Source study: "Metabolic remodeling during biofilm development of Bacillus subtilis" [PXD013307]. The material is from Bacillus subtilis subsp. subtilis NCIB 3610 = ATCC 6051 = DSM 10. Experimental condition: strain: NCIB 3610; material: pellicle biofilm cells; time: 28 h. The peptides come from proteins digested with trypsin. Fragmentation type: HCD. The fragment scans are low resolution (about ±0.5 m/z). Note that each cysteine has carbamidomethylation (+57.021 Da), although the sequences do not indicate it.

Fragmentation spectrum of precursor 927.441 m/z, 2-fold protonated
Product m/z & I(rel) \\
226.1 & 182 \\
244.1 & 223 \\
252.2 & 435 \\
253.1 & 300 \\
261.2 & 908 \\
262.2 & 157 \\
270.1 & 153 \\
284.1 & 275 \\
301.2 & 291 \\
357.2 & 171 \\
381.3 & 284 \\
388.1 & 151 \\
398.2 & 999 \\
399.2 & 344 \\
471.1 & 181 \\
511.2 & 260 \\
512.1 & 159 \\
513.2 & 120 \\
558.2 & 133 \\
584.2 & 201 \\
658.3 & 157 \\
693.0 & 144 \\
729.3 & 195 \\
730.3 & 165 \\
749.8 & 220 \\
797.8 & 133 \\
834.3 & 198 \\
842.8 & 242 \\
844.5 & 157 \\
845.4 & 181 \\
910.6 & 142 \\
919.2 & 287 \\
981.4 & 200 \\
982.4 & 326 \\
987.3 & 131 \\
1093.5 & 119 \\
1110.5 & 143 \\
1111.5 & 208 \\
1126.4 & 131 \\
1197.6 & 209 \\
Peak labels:
244.1,y2-NH3
261.2,y2
357.2,b3
398.2,y3
399.2,y3 13C
471.1,b4
511.2,y4
558.2,b5
658.3,y5
729.3,y6
749.8,y12 2+
842.8,y13 2+
844.5,y7
981.4,y8
982.4,a8
1110.5,y9
Sequence: GLWNSWEHDAFIHNK, 0.99
Elemental formula: C86H116N24O23; Intensity explained: 51%; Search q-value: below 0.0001; Protein: N-acetyl-S-alkylcysteine sulfoxide monooxygenase (cmoJ, O34974); Protein positions: 161-175; Protein's organism: Bacillus subtilis